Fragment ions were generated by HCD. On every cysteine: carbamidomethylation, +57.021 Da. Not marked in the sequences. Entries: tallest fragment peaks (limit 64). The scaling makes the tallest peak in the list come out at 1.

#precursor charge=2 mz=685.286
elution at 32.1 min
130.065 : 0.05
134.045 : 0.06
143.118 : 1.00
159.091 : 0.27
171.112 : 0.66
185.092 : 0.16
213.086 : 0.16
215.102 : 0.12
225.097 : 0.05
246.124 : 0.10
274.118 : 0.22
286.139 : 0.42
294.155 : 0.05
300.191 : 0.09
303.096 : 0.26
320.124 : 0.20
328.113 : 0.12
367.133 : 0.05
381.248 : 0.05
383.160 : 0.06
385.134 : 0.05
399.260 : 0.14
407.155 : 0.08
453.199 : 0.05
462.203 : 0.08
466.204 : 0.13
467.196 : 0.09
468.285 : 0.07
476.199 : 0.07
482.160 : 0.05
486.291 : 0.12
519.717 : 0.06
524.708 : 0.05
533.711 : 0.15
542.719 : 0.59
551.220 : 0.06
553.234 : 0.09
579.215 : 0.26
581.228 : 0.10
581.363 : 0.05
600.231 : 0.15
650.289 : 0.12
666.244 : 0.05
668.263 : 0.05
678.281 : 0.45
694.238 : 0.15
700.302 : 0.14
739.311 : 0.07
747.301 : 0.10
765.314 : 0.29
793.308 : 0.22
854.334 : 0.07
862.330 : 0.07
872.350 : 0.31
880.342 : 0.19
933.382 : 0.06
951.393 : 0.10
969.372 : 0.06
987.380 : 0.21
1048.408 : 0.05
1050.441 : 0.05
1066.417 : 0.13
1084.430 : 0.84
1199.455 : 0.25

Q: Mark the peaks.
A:
- 134.045: y1
- 320.124: y2
- 407.155: y3
- 700.302: y6
- 872.350: y8
- 987.380: y9
- 1084.430: y10
- 542.719: y10^2
- 1199.455: y11
- 600.231: y11^2
- 171.112: b2
- 286.139: b3
- 1050.441: b11
- 854.334: y8-H2O
- 969.372: y9-H2O
- 1066.417: y10-H2O
- 533.711: y10-H2O^2
- 143.118: a2
- 185.092: int(DP-CO)
- 213.086: int(DP)
- 215.102: int(VD)
- 246.124: int(SW-CO)
- 274.118: int(SW)
- 294.155: int(GHV)
- 328.113: int(DPD)
- 367.133: int(GDGH)
- 385.134: int(DPDG)
- 579.215: int(PDGDGH)
- 159.091: Imm-W

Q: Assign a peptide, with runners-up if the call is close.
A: AVDPDGDGHVSWD
Confidence: 99%

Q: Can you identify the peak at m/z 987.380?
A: Ion y9 is the peak at m/z 987.380: the last 9 residues (DGDGHVSWD), charge 1+.

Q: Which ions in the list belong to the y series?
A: y1, y2, y3, y6, y8, y9, y10 and y11.